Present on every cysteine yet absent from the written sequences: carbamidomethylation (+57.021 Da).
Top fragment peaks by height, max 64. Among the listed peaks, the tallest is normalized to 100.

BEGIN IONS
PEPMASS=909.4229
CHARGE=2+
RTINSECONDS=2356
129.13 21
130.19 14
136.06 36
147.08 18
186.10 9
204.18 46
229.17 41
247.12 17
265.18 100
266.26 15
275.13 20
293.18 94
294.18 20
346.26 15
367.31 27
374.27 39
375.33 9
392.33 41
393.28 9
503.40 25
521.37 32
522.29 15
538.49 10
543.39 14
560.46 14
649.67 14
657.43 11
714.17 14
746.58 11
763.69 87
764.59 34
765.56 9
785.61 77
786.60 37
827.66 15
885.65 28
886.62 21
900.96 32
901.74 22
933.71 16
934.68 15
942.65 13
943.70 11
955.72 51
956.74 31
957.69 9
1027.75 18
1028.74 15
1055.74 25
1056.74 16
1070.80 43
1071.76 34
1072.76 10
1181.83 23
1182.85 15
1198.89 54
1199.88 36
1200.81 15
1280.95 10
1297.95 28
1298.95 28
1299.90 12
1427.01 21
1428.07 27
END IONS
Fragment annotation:
- y_1, 147.08
- y_2, 204.18
- y_3, 367.31
- y_5, 538.49
- y_8, 763.69
- y_10, 933.71
- y_11, 1070.80
- y_12, 1198.89
- y_13, 1297.95
- y_13^2, 649.67
- y_14, 1427.01
- y_14^2, 714.17
- b_2, 293.18
- b_3, 392.33
- b_4, 521.37
- b_7, 885.65
- b_8, 942.65
- b_9, 1055.74
- y_8-NH3, 746.58
- b_2-H2O, 275.13
- b_3-H2O, 374.27
- b_4-H2O, 503.40
- a_2, 265.18
- a_11 or y_12-NH3, 1181.83
- imm(Y), 136.06
- b_3-H2O isotope, 375.33
- b_3 isotope, 393.28
- b_4 isotope, 522.29
- y_8 isotope, 764.59
- b_9 isotope, 1056.74
- y_11 isotope, 1071.76
- y_12 isotope, 1199.88
- y_13 isotope, 1298.95
Shortlist:
  EYVEVQDGLPGAGNYGK with a sodium ion in place of a proton (+21.982 Da) (unlocalised): 0.90
Neutral mass: 1816.831 Da

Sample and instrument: The sample is from Sus scrofa domesticus. Conditions of this sample: strain: Yorkshire; material: seminal plasma extracellular vesicles; extract: ultracentrifugation-isolated vesicles, urea lysis, FASP trypsin digest. Proteolytic enzyme: trypsin. Spectra were acquired by HCD fragmentation; the instrument was Orbitrap Fusion. Fragment masses are of low resolution, good to about 0.5 m/z.